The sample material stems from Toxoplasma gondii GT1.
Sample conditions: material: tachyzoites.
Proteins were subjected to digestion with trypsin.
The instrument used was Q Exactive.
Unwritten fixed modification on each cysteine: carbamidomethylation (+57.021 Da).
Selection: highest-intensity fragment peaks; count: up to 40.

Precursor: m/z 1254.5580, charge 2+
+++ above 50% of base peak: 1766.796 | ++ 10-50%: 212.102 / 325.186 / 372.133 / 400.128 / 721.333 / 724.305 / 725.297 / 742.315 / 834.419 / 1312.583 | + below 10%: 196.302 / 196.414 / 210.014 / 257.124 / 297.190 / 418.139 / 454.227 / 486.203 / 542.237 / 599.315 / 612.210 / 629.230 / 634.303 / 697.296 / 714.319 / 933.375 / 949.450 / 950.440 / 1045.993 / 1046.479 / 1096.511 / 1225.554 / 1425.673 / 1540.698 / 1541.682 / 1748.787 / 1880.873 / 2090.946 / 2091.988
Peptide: EAGCPNIPEDLSEFDLSTEQEK [0.99]
Modified residues: only the fixed ones; Calculated mass: 2507.1010 Da; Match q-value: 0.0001; Species: Toxoplasma gondii; Neutral mass: 2507.101 Da; Order not fixed by the main ion series: E1-C4, P5-N6, P8-E9, T18-K22
Fragment matches: 634.303 -> y5, 721.333 -> y6, 834.419 -> y7, 949.450 -> y8, 1096.511 -> y9, 1225.554 -> y10, 1312.583 -> y11, 1425.673 -> y12, 1540.698 -> y13, 1766.796 -> y15, 1045.993 -> y18^2, 418.139 -> b4, 629.230 -> b6, 742.315 -> b7, 1748.787 -> y15-H2O, 400.128 -> b4-H2O, 612.210 -> b6-NH3, 724.305 -> b7-H2O, 725.297 -> b7-NH3, 714.319 -> a7, 212.102 -> internal PN, 325.186 -> internal PNI, 372.133 -> internal CPN, 454.227 -> internal NIPE